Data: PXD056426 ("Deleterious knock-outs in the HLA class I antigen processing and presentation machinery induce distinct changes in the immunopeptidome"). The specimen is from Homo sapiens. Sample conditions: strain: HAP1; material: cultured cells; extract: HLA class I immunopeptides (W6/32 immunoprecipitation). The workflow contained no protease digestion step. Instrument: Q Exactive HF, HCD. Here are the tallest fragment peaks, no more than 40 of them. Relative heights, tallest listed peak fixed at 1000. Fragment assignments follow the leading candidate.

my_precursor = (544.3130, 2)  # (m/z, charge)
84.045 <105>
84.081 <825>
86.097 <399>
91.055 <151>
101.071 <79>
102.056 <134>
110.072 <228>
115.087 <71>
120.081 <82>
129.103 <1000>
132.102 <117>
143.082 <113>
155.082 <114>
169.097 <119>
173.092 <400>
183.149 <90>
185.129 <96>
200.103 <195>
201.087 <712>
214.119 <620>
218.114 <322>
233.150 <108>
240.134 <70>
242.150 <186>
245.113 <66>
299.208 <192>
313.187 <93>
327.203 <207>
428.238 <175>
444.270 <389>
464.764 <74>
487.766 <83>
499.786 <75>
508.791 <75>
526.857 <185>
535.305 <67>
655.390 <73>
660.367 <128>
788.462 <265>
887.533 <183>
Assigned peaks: 132.102 y1 +L, 233.150 y2 +T, 660.367 y6, 788.462 y7 +K, 887.533 y8 +V, 444.270 y8^2, 508.791 y9^2 +E, 201.087 b2 +AE, 428.238 b8^2, 499.786 y9-H2O^2, 173.092 a2, 535.305 parent-H2O^2, 84.045 imm E-H2O, 84.081 imm K-NH3, 86.097 imm L/I, 102.056 imm E
Possible peptides:
  AEVKRVGDTL [confident]
PTMs: none
Calculated mass: 1086.6033 Da
Precursor mass error: +7.5 ppm
Share of listed intensity explained: 48%